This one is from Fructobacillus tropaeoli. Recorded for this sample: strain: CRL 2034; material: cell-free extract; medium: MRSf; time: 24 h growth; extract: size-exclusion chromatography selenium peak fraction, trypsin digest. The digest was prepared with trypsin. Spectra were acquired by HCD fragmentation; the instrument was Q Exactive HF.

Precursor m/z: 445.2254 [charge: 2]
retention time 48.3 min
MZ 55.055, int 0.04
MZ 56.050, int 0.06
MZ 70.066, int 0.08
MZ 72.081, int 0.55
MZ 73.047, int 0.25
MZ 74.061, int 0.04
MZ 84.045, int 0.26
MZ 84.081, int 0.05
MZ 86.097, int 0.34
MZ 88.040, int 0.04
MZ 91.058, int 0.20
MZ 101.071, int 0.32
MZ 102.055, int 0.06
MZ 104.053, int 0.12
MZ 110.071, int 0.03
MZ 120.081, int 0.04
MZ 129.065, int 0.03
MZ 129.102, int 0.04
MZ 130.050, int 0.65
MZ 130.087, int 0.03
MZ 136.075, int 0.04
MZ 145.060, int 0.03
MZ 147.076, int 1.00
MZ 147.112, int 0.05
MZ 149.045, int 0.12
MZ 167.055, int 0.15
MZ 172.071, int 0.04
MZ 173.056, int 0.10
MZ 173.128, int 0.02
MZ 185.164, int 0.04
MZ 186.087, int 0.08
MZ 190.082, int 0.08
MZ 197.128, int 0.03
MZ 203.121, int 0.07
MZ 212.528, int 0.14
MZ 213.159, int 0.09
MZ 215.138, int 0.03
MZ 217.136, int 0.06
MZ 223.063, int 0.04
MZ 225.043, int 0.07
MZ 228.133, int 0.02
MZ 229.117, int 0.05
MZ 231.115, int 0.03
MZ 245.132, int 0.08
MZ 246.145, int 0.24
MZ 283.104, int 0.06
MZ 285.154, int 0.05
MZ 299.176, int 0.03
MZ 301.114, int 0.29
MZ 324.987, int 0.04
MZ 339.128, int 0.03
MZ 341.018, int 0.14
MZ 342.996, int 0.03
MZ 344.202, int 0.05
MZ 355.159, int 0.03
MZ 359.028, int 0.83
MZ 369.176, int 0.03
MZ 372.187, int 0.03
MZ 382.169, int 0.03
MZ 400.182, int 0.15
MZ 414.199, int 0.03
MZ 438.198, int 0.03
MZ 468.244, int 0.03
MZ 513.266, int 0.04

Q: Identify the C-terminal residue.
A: Glutamine [Q].

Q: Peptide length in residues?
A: Residue count: 8.

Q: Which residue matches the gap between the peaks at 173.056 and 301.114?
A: The peaks are 128.058 apart, matching glutamine (Q) with residue mass 128.059.

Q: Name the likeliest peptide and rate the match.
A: {"DGQVLMVQ": 0.99}

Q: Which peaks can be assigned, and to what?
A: 72.081 = immonium V | 84.045 = immonium Q-NH3 | 86.097 = immonium L/I | 88.040 = a1 | 101.071 = immonium Q | 104.053 = immonium M | 129.065 = y1-H2O | 130.050 = y1-NH3 | 145.060 = a2 | 147.076 = y1 | 173.056 = b2 | 185.164 = VL-CO internal | 186.087 = GQ internal | 203.121 = MV-CO internal | 213.159 = VL internal | 217.136 = LM-CO internal | 228.133 = y2-H2O | 229.117 = y2-NH3 | 231.115 = MV internal | 245.132 = LM internal | 246.145 = y2 | 283.104 = b3-H2O | 285.154 = GQV internal | 301.114 = b3 | 344.202 = VLM internal | 372.187 = a4 | 382.169 = b4-H2O | 400.182 = b4 | 513.266 = b5

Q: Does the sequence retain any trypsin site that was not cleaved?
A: No missed cleavages.

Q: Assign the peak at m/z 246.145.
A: Assignment for m/z 246.145: y2, i.e. the last 2 residues (VQ), charge 1+.

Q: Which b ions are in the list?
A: b2, b3, b4 and b5.